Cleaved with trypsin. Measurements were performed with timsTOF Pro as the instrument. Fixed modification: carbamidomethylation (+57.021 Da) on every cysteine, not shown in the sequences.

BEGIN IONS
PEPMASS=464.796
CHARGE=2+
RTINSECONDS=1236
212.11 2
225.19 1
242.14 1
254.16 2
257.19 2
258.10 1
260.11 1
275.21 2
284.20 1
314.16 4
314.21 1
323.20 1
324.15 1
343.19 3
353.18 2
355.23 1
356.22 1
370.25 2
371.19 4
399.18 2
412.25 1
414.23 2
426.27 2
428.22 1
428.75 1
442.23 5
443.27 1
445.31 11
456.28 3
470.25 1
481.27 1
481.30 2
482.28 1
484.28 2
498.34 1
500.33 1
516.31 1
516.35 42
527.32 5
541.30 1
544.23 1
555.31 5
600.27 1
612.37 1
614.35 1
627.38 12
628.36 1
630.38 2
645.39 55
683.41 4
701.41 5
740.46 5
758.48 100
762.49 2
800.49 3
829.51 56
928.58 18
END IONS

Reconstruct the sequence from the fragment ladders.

Precursor (2+) at m/z 464.796: neutral mass 927.577 Da.

For the y series, read from the C-terminus and start from water plus a proton (19.018):
y2 275.21: +256.19 = tentatively K + K
y4 445.31: +170.10 = possibly A + V, or G + L/I (order not shown)
y5 516.35: +71.04 = A
y6 645.39: +129.04 = E
y7 758.48: +113.09 = L/I
y8 829.51: +71.03 = A
Step from the final y ion to the whole peptide (MH+): 99.07 = V

b-ion ladder, read starting at the N-terminus, from a single proton (1.007):
b ion 284.20: +283.19 = a gap that this step does not resolve
b ion 484.28: +200.08 = possibly A + E (order not shown)
b ion 541.30: +57.02 = G
Gap between the last b ion and the whole peptide (MH+, less water): 369.27 = a gap that this step does not resolve

b 541.30 plus y 275.21 differs from the neutral mass plus two protons by 113.08 = L/I

Partial sequence: VALEAGL<256.19>. L stands for leucine or isoleucine, which have the same mass.

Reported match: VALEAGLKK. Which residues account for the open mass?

KK weighs 256.190, for the gap of 256.19.
The whole peptide comes to 927.575 Da, against 927.577 measured.

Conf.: very high
Fragment annotation: y2 = 275.21, b3 = 284.20, y6^2 = 323.20, int AGLK = 370.25, int LEAG = 371.19, y4 = 445.31, precursor-17^2 = 456.28, b5 = 484.28, y5 = 516.35, b6 = 541.30, y6-18 = 627.38, y6-17 = 628.36, y6 = 645.39, y7-18 = 740.46, y7 = 758.48, y8 = 829.51, precursor = 928.58